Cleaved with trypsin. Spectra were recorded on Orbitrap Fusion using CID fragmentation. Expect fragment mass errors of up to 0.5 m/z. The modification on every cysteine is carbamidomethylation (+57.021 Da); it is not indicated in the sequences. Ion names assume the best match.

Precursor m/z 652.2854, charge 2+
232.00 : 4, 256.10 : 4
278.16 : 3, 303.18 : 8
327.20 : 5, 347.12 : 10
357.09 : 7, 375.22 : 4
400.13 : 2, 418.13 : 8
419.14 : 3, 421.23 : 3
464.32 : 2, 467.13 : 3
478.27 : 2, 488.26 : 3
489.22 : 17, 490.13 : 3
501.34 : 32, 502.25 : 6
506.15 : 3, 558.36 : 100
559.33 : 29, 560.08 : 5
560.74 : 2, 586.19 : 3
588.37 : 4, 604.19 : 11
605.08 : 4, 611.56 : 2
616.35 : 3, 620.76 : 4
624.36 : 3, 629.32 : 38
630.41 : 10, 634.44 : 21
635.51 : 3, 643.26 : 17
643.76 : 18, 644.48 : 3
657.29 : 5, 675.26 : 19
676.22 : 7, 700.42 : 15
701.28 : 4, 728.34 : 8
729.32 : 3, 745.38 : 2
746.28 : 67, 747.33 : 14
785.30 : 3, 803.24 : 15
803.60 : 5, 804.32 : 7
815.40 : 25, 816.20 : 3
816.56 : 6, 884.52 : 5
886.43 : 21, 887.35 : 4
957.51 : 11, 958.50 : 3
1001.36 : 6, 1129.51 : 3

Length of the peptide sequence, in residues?
A total of 14 residues.

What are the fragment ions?
303.18 = y3; 501.34 = y5; 558.36 = y6; 629.32 = y7; 700.42 = y8; 815.40 = y9; 886.43 = y10; 957.51 = y11; 347.12 = b3; 418.13 = b4; 489.22 = b5; 604.19 = b6; 675.26 = b7; 746.28 = b8; 803.24 = b9; 1001.36 = b11; 1129.51 = b13; 400.13 = b4-H2O; 586.19 = b6-H2O; 657.29 = b7-H2O; 728.34 = b8-H2O; 785.30 = b9-H2O; 643.26 = precursor-H2O 2+; 419.14 = b4 M+1; 490.13 = b5 M+1; 502.25 = y5 M+1; 559.33 = y6 M+1; 605.08 = b6 M+1; 630.41 = y7 M+1; 676.22 = b7 M+1; 701.28 = y8 M+1; 729.32 = b8-H2O M+1; 747.33 = b8 M+1; 816.20 = y9 M+1; 887.35 = y10 M+1; 958.50 = y11 M+1

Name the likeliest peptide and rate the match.
DACAADAAGPTGAR (prob. 99%)

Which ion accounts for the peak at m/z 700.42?
The ion at m/z 700.42 is y8, corresponding to the last 8 residues (AAGPTGAR), charge 1+.

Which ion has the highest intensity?
The peak at m/z 558.36 is assigned to y6, which represents the last 6 residues (GPTGAR), charge 1+.

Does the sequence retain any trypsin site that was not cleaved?
Zero missed sites.